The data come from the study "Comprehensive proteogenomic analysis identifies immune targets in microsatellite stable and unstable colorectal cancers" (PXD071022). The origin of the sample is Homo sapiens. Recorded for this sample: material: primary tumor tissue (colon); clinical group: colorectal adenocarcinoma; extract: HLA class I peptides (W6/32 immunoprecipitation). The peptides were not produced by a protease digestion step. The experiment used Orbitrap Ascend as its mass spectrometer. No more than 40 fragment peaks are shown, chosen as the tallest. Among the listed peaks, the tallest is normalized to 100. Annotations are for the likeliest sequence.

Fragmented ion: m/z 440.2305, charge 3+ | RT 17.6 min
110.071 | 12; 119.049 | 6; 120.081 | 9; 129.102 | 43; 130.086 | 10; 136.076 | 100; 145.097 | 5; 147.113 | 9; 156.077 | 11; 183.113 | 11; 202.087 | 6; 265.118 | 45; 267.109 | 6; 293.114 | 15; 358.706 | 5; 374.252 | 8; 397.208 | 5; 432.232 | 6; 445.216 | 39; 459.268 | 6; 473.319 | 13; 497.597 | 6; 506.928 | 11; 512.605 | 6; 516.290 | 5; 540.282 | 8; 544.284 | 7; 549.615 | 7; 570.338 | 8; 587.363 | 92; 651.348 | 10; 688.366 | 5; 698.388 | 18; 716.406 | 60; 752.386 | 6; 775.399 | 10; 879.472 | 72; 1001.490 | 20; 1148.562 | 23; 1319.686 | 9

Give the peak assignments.
136.076 Imm-Y, 129.102 y1-H2O, 445.216 b4, 130.086 y1-NH3, 775.399 y6, 147.113 y1, 544.284 b5, 397.208 y3, 516.290 a5, 688.366 y5

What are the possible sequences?
RSSNVSYKYSK
Certainty: 0.99
Not ruled out: none found

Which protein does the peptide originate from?
Cation-independent mannose-6-phosphate receptor (IGF2R, P11717), residues 2345 to 2355.

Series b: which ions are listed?
b4 and b5.

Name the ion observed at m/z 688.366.
The peak at m/z 688.366 is y5: the last 5 residues (YKYSK), charge 1+.